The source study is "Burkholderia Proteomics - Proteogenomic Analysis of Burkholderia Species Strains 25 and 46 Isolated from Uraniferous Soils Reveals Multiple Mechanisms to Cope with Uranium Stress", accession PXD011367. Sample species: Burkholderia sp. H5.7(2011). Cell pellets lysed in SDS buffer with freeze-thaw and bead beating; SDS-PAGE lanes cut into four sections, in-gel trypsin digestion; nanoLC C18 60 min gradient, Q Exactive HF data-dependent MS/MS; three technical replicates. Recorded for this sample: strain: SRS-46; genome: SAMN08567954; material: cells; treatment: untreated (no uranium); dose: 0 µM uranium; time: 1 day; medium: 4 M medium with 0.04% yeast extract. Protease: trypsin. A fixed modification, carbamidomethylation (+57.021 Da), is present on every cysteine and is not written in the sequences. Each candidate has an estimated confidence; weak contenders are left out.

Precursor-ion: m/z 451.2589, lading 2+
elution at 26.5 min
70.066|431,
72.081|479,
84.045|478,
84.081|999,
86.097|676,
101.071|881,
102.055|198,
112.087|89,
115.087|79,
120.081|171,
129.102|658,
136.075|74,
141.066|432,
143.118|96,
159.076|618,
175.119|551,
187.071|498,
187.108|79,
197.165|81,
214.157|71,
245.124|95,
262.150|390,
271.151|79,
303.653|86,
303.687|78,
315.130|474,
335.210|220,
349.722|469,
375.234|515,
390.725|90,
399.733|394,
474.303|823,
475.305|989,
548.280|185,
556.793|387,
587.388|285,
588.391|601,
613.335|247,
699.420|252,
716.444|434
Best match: GEQIVISR (confident)
Formula: C38H68N12O13; Precursor mass error: +0.4 ppm; Matched intensity: 48%; Cleavages seen: 6 of 7; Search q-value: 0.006; Precursor neutral mass: 900.503 Da; Residues whose order the peaks leave open: G1-E2
Fragment matches: 175.119 y1; 262.150 y2; 375.234 y3; 474.303 y4; 587.388 y5; 187.071 b2; 315.130 b3; 245.124 y2-17; 159.076 a2; 72.081 imm(V); 84.045 imm(E-18); 86.097 imm(L/I); 101.071 imm(Q); 102.055 imm(E); 112.087 imm(R-17)